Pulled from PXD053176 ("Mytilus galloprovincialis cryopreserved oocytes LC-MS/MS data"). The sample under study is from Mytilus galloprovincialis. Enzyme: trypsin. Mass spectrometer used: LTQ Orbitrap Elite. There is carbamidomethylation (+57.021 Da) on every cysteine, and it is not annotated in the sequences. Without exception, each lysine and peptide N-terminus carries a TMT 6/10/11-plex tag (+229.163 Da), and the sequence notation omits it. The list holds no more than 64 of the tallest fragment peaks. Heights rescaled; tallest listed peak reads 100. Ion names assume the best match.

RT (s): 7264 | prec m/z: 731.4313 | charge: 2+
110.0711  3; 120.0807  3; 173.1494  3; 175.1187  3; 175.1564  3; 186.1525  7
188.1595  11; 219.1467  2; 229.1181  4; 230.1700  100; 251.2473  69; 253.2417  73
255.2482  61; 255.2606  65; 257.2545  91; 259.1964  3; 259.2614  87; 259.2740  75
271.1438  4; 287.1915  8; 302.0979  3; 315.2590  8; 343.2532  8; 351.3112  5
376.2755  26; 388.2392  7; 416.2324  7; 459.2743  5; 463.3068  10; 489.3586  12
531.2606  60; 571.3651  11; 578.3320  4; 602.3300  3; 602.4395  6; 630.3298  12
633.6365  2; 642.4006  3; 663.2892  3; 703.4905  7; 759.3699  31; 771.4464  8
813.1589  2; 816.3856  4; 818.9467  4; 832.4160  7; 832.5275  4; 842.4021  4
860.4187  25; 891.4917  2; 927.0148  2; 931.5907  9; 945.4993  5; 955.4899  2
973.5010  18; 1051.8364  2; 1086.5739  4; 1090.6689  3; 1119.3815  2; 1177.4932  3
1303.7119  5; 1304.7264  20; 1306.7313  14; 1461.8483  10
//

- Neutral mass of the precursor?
  Subtract 1.00728 from the m/z and multiply the result by 2: 1460.848 Da.

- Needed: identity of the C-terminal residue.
  Lysine, i.e. K.

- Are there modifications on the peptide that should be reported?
  Negative.

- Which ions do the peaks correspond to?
  - 376.28: y1
- 489.36: y2
- 602.44: y3
- 703.49: y4
- 832.53: y5
- 931.59: y6
- 287.19: b1
- 416.23: b2
- 531.26: b3
- 630.33: b4
- 759.37: b5
- 860.42: b6
- 973.50: b7
- 1086.57: b8
- 842.40: b6-H2O
- 955.49: b7-H2O
- 259.20: a1
- 388.24: a2
- 602.33: a4
- 1461.85: prec
- 230.17: tag ion

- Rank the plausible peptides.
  {"GEDVETLLK": "99%"}

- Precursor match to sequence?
  Error in ppm: -0.8 (calculated m/z 731.4319).

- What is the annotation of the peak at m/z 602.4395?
  The peak at m/z 602.4395 belongs to y3, i.e. the last 3 residues (LLK), charge 1+.

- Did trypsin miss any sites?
  Count: 0.

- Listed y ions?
  y1, y2, y3, y4, y5 and y6.